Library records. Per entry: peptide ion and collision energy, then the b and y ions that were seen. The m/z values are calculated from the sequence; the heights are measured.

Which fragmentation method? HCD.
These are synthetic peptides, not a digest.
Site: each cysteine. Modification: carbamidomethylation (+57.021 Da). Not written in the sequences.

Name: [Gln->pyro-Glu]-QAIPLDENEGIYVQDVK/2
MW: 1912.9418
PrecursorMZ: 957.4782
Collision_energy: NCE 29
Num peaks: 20
147.113 9 y1+
246.181 13 y2+
361.208 13 y3+
393.213 9 b4+
489.267 19 y4+
506.297 2 b5+
588.335 14 y5+
647.320 1 y11++
751.398 34 y6+
809.902 100 y14++
864.483 4 y7+
866.444 4 y15++
921.504 24 y8+
993.452 5 b9+
1050.547 9 y9+
1164.589 14 y10+
1293.632 9 y11+
1408.659 24 y12+
1521.743 4 y13+
1618.796 3 y14+

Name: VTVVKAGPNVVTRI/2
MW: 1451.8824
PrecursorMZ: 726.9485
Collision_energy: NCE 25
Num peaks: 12
300.192 33 b3+
399.260 33 b4+
527.822 44 y10++
577.356 44 y11++
598.392 56 b6+
626.890 33 y12++
655.414 22 b7+
677.414 22 y13++
798.483 22 y7+
855.505 89 y8+
926.542 100 y9+
1054.637 44 y10+

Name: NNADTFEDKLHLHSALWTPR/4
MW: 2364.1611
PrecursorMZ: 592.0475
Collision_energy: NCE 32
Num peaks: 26
175.119 23 y1+
229.093 28 b2+
272.172 33 y2+
280.153 5 y4++
300.130 13 b3+
373.219 41 y3+
484.259 28 y8++
525.291 5 y13+++
540.801 8 y9++
559.299 100 y4+
609.331 18 y10++
617.328 44 y15+++
651.011 31 y16+++
665.873 15 y11++
672.383 46 y5+
689.353 46 y17+++
713.032 49 y18+++
729.920 18 y12++
743.420 36 y6+
751.047 8 y19+++
787.434 28 y13++
830.452 59 y7+
851.955 41 y14++
925.489 23 y15++
967.511 28 y8+
976.013 8 y16++

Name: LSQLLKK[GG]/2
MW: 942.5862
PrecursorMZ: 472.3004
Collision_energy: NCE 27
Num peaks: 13
201.123 47 b2+
261.156 32 y1+
329.182 34 b3+
372.242 23 y5++
389.251 55 y2+
415.758 28 y6++
442.266 25 b4+
502.335 87 y3+
555.350 7 b5+
615.419 100 y4+
683.445 1 b6+
743.477 49 y5+
830.509 77 y6+

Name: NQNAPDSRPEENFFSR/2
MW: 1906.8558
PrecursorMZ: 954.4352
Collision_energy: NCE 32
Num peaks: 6
243.109 7 b2+
428.189 7 b4+
634.805 100 y10++
799.373 7 y6+
1025.469 21 y8+
1268.602 7 y10+

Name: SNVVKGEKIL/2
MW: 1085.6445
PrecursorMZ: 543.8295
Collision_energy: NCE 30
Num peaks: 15
132.102 37 y1+
202.082 4 b2+
245.186 31 y2+
301.151 35 b3+
373.281 8 y3+
393.758 7 y7++
400.219 18 b4+
421.740 12 b8++
478.282 100 b9++
559.345 12 y5+
585.336 4 b6+
687.440 23 y6+
714.378 24 b7+
786.508 27 y7+
842.473 55 b8+

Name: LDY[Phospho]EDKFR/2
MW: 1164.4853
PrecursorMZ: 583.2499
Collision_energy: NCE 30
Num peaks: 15
175.119 15 y1+
229.118 15 b2+
322.187 17 y2+
450.282 30 y3+
469.194 65 y6++
472.148 14 b3+
526.708 100 y7++
565.309 21 y4+
601.191 5 b4+
694.352 21 y5+
716.217 7 b5+
844.312 1 b6+
937.382 33 y6+
991.381 1 b7+
1052.408 43 y7+

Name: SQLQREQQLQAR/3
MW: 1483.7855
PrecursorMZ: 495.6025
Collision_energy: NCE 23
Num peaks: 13
216.098 25 b2+
329.182 3 b3+
374.215 4 y3+
435.725 2 b7++
487.299 6 y4+
499.754 3 b8++
514.783 9 y8++
556.296 1 b9++
578.813 26 y9++
615.357 5 y5+
635.355 100 y10++
699.384 1 y11++
743.416 1 y6+

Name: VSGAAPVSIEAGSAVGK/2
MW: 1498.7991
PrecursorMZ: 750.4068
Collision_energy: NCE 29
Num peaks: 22
187.108 4 b2+
204.134 6 y2+
244.129 5 b3+
303.203 1 y3+
315.166 11 b4+
386.203 20 b5+
461.272 1 y5+
483.256 1 b6+
518.293 4 y6+
557.809 35 y12++
582.325 1 b7+
589.330 7 y7+
593.327 9 y13++
718.373 11 y8+
831.457 6 y9+
911.483 4 b10+
918.489 23 y10+
1017.557 6 y11+
1114.610 100 y12+
1185.647 12 y13+
1296.679 1 b15+
1313.706 4 y15+

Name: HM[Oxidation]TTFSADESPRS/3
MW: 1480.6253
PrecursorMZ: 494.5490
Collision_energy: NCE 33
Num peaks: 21
106.050 3 y1+
180.106 7 y3++
223.622 2 y4++
244.102 4 b4++
262.151 5 y2+
285.102 27 b2+
345.656 2 y6++
359.204 57 y3+
361.152 10 b6++
386.149 9 b3+
446.236 100 y4+
487.197 42 b4+
575.278 79 y5+
634.265 29 b5+
690.305 98 y6+
721.297 17 b6+
761.342 30 y7+
792.334 5 b7+
848.374 18 y8+
907.361 8 b8+
995.443 1 y9+

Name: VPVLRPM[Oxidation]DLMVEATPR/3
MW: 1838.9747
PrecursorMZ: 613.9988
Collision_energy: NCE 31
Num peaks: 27
175.119 7 y1+
197.128 37 b2+
272.172 13 y2+
296.197 4 b3+
336.687 7 y6++
373.219 13 y3+
402.208 2 y7++
409.281 1 b4+
444.257 53 y4+
462.752 8 b8++
519.294 9 b9++
565.382 2 b5+
573.299 100 y5+
584.815 8 b10++
638.307 6 y11++
672.367 78 y6+
716.358 11 y12++
772.900 86 y13++
803.408 38 y7+
822.434 97 y14++
870.960 85 y15++
916.492 10 y8+
924.497 5 b8+
1031.519 2 y9+
1037.581 6 b9+
1168.622 10 b10+
1275.607 3 y11+